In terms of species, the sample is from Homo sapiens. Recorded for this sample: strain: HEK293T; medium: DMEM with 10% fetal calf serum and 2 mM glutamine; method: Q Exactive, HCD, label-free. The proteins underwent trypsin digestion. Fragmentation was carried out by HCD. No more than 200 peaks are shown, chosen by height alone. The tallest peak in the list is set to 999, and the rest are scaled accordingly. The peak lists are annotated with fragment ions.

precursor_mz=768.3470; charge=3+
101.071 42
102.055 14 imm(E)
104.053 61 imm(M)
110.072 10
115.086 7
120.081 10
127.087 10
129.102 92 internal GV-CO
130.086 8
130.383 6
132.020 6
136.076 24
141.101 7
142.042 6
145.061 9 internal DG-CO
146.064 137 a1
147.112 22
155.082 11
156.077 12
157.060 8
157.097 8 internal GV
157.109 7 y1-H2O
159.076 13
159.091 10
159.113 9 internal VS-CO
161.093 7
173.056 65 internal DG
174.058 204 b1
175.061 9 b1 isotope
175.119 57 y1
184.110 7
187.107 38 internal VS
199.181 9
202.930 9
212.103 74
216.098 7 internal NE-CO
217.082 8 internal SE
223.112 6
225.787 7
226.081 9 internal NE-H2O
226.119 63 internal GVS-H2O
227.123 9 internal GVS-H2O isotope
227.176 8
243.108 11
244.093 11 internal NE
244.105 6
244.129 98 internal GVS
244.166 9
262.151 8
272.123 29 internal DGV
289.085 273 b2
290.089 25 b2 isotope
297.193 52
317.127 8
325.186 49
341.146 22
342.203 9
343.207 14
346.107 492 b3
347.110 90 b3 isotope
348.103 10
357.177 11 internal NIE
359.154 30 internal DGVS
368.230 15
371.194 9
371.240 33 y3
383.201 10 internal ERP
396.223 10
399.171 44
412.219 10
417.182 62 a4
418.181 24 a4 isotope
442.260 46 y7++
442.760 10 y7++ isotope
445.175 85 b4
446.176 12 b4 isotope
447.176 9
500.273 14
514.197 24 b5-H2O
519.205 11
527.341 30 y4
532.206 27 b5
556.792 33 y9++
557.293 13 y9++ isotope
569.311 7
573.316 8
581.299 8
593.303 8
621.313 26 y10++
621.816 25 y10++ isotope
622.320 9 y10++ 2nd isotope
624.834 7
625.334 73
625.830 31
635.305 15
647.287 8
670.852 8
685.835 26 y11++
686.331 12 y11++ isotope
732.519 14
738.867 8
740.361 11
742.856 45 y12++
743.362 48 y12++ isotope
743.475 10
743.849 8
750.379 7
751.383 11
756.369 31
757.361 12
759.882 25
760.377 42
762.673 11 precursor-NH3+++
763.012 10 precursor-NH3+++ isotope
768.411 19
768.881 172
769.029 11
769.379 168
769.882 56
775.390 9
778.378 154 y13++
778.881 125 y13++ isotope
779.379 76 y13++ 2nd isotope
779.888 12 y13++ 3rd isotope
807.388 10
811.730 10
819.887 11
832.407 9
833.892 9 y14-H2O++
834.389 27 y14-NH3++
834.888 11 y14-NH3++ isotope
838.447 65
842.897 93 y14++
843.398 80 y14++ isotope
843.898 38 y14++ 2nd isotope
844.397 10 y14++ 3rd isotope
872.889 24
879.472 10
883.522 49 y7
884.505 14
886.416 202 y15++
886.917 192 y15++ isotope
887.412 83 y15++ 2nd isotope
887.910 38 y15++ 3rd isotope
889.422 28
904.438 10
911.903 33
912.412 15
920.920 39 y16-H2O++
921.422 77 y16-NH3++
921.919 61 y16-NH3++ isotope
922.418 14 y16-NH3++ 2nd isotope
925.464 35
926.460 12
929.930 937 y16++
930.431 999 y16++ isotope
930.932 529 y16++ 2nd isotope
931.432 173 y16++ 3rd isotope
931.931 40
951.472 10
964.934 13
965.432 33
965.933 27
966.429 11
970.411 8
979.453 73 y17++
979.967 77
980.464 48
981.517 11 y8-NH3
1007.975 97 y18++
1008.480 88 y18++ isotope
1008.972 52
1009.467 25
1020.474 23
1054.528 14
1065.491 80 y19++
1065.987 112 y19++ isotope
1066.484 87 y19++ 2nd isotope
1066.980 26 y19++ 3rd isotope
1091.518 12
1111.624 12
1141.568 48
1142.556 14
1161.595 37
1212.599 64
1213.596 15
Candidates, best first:
  [Acetyl]-MDGVSSEANEENDNIERPVR (prob. 0.99)
Mods: acetylation on the N-terminus | Calculated mass: 2302.0132 Da | Matched intensity: 75% | Cleavages seen: 15 of 19 | Measured neutral mass: 2302.019 Da | Residues the ladder does not order: N12-D13, N14-E16, P18-V19